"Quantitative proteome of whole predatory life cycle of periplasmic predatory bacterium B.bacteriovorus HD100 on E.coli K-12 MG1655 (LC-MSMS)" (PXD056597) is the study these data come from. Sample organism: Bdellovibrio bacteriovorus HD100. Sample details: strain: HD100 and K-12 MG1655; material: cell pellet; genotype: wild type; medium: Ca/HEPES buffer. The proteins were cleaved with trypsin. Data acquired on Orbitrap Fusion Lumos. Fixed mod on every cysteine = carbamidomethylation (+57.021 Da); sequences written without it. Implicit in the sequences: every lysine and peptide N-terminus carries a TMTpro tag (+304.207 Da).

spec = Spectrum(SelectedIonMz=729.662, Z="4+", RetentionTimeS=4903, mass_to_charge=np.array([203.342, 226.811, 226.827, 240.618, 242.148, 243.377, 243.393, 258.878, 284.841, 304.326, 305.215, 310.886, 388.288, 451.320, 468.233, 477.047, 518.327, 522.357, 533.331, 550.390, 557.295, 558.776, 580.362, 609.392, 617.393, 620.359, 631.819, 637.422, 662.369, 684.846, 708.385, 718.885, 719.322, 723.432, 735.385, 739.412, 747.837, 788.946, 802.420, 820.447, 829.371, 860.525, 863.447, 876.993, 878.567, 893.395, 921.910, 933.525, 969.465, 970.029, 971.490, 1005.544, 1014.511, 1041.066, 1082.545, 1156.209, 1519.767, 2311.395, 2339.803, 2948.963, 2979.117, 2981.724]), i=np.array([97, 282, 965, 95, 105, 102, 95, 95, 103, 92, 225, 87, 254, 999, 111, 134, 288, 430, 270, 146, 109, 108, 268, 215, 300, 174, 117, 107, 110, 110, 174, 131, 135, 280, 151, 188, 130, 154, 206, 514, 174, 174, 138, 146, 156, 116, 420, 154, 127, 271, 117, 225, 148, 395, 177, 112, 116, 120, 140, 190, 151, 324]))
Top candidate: DISDQENVDKWVLQSVK 0.99
Theoretical neutral mass: 2914.6222 Da
Explained intensity: 19%
Bonds covered: 8 of 16
Protein: Uncharacterized protein (Bd3582, Q6MHG3)
Protein positions: 103-119
Species: Bdellovibrio bacteriovorus
Neutral mass: 2914.619 Da
Matched peaks:
* 305.22 = intact tag
* 451.32 = y1
* 533.33 = b2
* 550.39 = y2
* 620.36 = b3
* 637.42 = y3
* 735.39 = b4
* 863.45 = b5
* 878.57 = y5